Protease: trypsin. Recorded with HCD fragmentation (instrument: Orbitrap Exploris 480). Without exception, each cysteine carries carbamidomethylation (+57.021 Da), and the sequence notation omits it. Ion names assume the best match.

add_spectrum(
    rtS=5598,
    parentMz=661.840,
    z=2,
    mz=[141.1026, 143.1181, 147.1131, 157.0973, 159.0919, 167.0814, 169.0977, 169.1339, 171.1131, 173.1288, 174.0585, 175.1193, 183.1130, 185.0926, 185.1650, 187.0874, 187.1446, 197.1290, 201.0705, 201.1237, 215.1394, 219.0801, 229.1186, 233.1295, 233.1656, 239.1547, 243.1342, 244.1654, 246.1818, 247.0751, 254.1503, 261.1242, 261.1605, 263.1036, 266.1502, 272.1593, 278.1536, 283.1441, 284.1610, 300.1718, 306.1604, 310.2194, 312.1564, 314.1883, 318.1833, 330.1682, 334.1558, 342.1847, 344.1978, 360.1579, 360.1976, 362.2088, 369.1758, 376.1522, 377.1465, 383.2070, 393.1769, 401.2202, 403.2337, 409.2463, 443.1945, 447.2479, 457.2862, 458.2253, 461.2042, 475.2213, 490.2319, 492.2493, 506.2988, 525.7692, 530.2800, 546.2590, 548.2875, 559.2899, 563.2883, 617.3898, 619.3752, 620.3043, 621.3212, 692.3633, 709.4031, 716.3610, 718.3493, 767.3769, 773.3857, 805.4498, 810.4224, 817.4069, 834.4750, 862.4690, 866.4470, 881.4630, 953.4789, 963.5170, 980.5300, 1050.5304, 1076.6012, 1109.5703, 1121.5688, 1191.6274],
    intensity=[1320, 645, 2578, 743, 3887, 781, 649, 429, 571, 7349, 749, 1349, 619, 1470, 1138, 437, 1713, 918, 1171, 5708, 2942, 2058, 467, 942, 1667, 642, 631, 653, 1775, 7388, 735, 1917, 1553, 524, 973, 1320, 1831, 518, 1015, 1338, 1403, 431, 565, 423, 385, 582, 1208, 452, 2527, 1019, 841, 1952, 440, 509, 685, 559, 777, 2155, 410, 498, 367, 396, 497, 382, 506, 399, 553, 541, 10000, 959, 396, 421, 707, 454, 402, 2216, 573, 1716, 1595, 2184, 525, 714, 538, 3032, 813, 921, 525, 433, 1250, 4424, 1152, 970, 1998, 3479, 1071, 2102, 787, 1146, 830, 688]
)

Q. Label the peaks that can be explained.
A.
- 147.11: y1
- 246.18: y2
- 409.25: y3
- 506.30: y4
- 621.32: y5
- 692.36: y6
- 805.45: y7
- 862.47: y8
- 963.52: y9
- 1076.60: y10
- 1191.63: y11
- 247.08: b2
- 360.16: b3
- 461.20: b4
- 443.19: b4-H2O
- 219.08: a2
- 254.15: internal LTG-H2O
- 272.16: internal LTG
- 312.16: internal DLT-H2O
- 330.17: internal DLT
- 376.15: internal DPY
- 475.22: internal DPYV

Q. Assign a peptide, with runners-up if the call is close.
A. MDLTGLADPYVK
Match confidence: 0.99

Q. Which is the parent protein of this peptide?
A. C2 domain-containing protein (A0A8R2AJP2), residues 330 to 341.

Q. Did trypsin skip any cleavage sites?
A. None were missed.

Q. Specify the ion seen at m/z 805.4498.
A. m/z 805.4498 is y7: the last 7 residues (LADPYVK), charge 1+.